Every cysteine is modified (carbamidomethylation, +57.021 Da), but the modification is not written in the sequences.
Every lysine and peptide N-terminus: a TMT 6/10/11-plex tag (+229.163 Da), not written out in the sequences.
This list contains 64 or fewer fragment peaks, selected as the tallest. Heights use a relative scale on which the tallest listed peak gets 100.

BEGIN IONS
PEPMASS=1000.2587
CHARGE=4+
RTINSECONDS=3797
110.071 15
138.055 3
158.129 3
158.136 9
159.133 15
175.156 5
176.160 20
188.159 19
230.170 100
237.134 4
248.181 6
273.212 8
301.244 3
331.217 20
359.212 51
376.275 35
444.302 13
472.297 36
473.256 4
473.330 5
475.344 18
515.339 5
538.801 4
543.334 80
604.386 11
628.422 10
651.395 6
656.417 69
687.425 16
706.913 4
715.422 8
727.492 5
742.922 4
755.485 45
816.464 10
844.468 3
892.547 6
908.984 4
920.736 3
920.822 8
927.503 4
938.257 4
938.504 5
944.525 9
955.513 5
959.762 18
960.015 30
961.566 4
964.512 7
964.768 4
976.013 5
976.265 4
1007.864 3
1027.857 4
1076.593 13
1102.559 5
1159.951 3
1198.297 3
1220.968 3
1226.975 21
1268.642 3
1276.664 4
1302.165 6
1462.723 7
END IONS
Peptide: EIAIVHS[Phospho]DAEKEQEEEEQKQEM[Oxidation]EVK
Estimated probability: 99%
Formula: C156[13C]16H282N37[15N]4O62PS; Precursor error: +0.2 ppm; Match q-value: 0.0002; Protein: Pinin (PNN, Q9H307); Protein positions: 341-365; Organism: Homo sapiens; Residues the ladder does not order: S7-M22
What each peak is: tag ion (230.170); b3+ (543.334); b4+ (656.417); b1+ (359.212); b5+ (755.485); b2+ (472.297); y1+ (376.275); a1+ (331.217); y2+ (475.344); y4-CH4SO+ (687.425); Imm-H (110.071); b8-H3PO4+ (1076.593); a2+ (444.302); y3+ (604.386); y5-CH4SO+ (816.464); a4+ (628.422); y6-CH4SO+ (944.525); b6+ (892.547); a5+ (727.492); a3+ (515.339); b10-H3PO4+ (1276.664); b7-H3PO4+ (961.566); VH internal (237.134); b8-H3PO4++ (538.801)

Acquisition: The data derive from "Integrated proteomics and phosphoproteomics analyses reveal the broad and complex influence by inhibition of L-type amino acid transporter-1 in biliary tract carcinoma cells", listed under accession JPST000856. The sample analysed here came from Homo sapiens. The sample: strain: KKU-100; material: biliary tract cancer cells; extract: IMAC phosphopeptide enrichment. Proteins were proteolysed with trypsin. MS instrument: Q Exactive.